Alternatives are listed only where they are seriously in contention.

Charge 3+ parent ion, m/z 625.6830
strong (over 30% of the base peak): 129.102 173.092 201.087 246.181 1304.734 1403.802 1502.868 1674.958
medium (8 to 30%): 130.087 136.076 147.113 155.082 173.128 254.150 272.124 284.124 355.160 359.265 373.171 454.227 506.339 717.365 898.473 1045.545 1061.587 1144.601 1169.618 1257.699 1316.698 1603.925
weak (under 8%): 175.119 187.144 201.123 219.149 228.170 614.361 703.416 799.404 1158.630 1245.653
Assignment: AEATVVSRPGSGSAVFIVK
Probability: 0.99
Runners-up: n/a
PTMs: none | Chemical formula: C83H139N23O26 | Calculated monoisotopic mass: 1874.0262 Da | Mass error: +0.5 ppm | Share of listed intensity explained: 76% | Backbone bonds with an ion: 9 of 18 | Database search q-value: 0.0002 | Order not shown by the fragments: A1-E2, S7-V15
Interpreted peaks:
129.102,y1-H2O
130.087,y1-NH3
147.113,y1
155.082,internal PG
173.092,a2
173.128,internal TV-CO
201.087,b2
201.123,internal TV
228.170,y2-H2O
246.181,y2
272.124,b3
355.160,b4-H2O
359.265,y3
373.171,b4
454.227,b5-H2O
506.339,y4
1304.734,y13
1403.802,y14
1502.868,y15
1603.925,y16
1674.958,y17

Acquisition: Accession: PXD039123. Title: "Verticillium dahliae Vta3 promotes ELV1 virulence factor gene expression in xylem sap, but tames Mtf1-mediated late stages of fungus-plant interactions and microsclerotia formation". organism=Verticillium dahliae JR2. Sample details: strain: JR2; material: mycelium; medium: potato dextrose medium; time: 5 days growth; extract: GFP-Trap pull-down eluate. Digestion was done with trypsin. The peptides were measured on Q Exactive HF. The software merged each recognised isotope cluster into one peak at charge 1.